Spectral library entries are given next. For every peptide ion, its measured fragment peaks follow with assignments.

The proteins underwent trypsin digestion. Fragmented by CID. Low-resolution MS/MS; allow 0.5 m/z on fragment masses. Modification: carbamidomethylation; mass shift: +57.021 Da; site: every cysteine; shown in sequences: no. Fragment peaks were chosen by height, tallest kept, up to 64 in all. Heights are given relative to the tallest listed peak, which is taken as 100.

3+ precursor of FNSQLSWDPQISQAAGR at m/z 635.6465
```text
303.1|10 [y3]
374.2|15 [y4]
430.1|25
464.4|49 [y9++]
502.2|11 [y5]
513.1|8
521.8|77 [y10++]
523.8|9
543.4|25
549.5|11
572.2|8 [b5-H2O or y6-NH3]
573.3|9 [b5-NH3]
576.2|9
580.2|11
582.2|8
589.3|30 [y6]
590.2|44 [b5]
591.2|28
594.6|12
599.5|9
600.2|17
601.1|16
602.1|9
609.0|23
610.0|11
613.1|9
614.0|11
615.0|36 [y11++]
616.0|9
617.4|36
618.3|33
619.2|11
623.3|24
624.1|22
625.5|20
626.5|43
627.2|15
658.5|100 [y12++]
659.3|30
682.0|9
702.5|10 [y7 or b12++]
715.1|16 [y13++]
727.3|45
728.3|21
732.6|8
757.6|10
764.9|23
765.8|9
793.1|8
802.1|28 [b14++]
803.1|10
822.6|9 [y15++]
828.3|12
837.7|25 [b15++]
840.4|28
841.4|13
846.5|26
847.3|9
863.3|26 [b7]
864.5|12 [b7 M+1]
943.5|9
978.4|19 [b8]
1026.4|20
1027.4|8
```
Estimated probability: 99%

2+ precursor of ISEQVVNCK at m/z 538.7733
```text
244.1|13
276.1|4
279.1|13
307.1|6 [y2]
339.0|5
419.2|8
421.2|32 [y3]
422.3|5 [y3 M+1]
429.4|5
431.0|6
437.2|5
438.5|14
444.2|7
445.3|11
446.3|5
454.1|4
457.0|11
458.2|11 [b4]
474.3|8
482.0|8
485.8|11
486.8|8
489.8|6
494.0|7
497.3|5
498.4|9
500.1|9
502.1|7
503.1|14
504.2|11
505.2|6
506.2|5
511.2|6
512.3|13
513.2|8
514.2|7
515.4|7
516.8|9
518.0|12
519.2|12
520.3|69 [y4]
521.3|71
522.2|26
524.3|4
525.5|4
526.9|8
527.7|9
529.4|100
530.3|64
532.2|5
533.1|5
557.2|8 [b5]
619.3|15 [y5]
620.0|7
641.4|8
656.4|16 [b6]
657.2|5 [b6 M+1]
747.3|13 [y6]
749.4|7
770.4|6 [b7]
876.5|13 [y7]
877.5|6 [y7 M+1]
963.5|9 [y8]
964.5|7
```
Estimated probability: 99%

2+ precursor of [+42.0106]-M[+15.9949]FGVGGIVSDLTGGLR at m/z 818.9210
```text
356.9|11
402.1|26 [y4]
490.7|11
493.1|12 [b4]
503.2|11 [y5]
579.4|13
607.2|20 [b6]
616.3|37 [y6]
617.1|14 [y6 M+1]
627.8|11
642.4|12
651.1|19 [y14++]
654.8|11
667.4|11
673.1|19
675.3|20
692.2|15 [a7]
695.0|13
706.4|16
707.4|14
718.4|15
719.3|14
720.3|74 [b7]
721.2|31 [b7 M+1]
724.4|54 [y15++]
725.1|24
727.4|12
728.9|18
731.2|16 [y7]
736.3|21
737.2|33
758.7|22
764.6|15
768.4|17
769.1|11
770.3|11
777.4|25
778.3|12
780.2|22
783.0|33
784.1|16
785.5|18
788.6|13
792.4|22
798.2|12
799.1|16
800.4|40
801.5|100
802.2|18
807.0|41
808.0|26
810.0|35 [prec-H2O++]
907.6|12
909.3|33
917.5|41 [y9]
918.5|34
934.4|13
999.0|11
1030.5|16 [y10]
1134.4|36 [b11]
1144.6|17 [y12]
1235.5|30 [b12]
1236.6|13 [b12 M+1]
1462.7|32 [b15]
```
Estimated probability: 99%

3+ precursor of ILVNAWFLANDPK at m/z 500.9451
```text
227.1|10 [b2]
244.0|18 [y2]
329.2|39 [y6++]
338.1|13
349.3|46 [b6++]
364.3|12
400.3|10
401.3|9
402.8|49 [y7++]
408.7|31
414.0|13
419.0|15
422.8|49 [b7++]
429.1|10
432.1|12
433.2|10
437.2|9
439.0|11
448.3|11
455.2|12
456.3|13
457.2|12
465.2|20
466.6|15
473.2|20 [y4]
475.2|22
476.4|12
477.9|10
479.3|100 [b8++]
480.1|14
480.9|18
482.0|21
483.0|63
484.0|39
485.0|10
489.3|9
489.9|23
491.0|49
491.9|68
492.9|16
494.2|24 [b5-NH3]
514.8|21 [b9++]
531.4|21 [y9++]
534.4|22
544.3|74 [y5]
545.2|21 [y5 M+1]
550.2|15
551.5|10
577.3|12
628.4|9
629.4|10
637.8|34 [y11++]
643.4|12
657.4|87 [y6]
658.4|18 [y6 M+1]
659.4|11
663.3|11
697.3|41 [b6]
698.3|16 [b6 M+1]
772.5|13
773.3|11
804.4|28 [y7]
844.4|49 [b7]
845.4|20 [b7 M+1]
```
Estimated probability: 99%